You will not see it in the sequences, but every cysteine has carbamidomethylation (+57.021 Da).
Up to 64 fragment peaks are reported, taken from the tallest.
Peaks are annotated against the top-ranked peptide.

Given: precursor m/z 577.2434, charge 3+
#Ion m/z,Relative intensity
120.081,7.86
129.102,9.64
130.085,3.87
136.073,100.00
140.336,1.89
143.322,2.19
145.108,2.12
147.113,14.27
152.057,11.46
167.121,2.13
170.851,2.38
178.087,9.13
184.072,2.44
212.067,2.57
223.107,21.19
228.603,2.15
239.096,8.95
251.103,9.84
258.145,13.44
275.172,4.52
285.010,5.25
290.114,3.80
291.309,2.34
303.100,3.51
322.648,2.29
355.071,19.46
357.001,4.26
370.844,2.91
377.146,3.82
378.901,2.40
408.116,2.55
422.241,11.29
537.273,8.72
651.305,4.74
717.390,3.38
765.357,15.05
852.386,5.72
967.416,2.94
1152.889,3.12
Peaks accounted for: {"147.113": "y1", "275.172": "y2", "422.241": "y3", "537.273": "y4", "651.305": "y5", "765.357": "y6", "852.386": "y7", "251.103": "b2", "129.102": "y1-H2O", "130.085": "y1-NH3", "258.145": "y2-NH3", "290.114": "b3-H2O", "223.107": "a2", "377.146": "int(NDF)", "120.081": "imm(F)"}
Likeliest peptide: YSGNNNNNSNNDFQK - confident, 99%
PTMs: none | Theoretical neutral mass: 1728.7088 Da | Share of listed intensity explained: 41% | Bonds covered: 8 of 14 | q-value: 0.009 | Species: Homo sapiens | Order taken from the database: Y1-S2, G3-N8

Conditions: The sample under study is from Homo sapiens. The study asks how bone marrow adipocytes change the signalling of acute lymphoblastic leukaemia cells. Nalm-6 cells were co-cultured with 3T3-L1 adipocytes or pre-adipocytes for 24 or 72 h, then profiled by label-free phosphoproteomics. There were two biological replicates per condition, each injected twice. Conditions of this sample: strain: Nalm-6; material: leukaemia cells isolated from co-culture; health: acute lymphoblastic leukaemia; medium: RPMI 1640 with 10% FBS; extract: phosphopeptides (TiO2 enrichment). Digestion: trypsin. Which instrument? Q Exactive.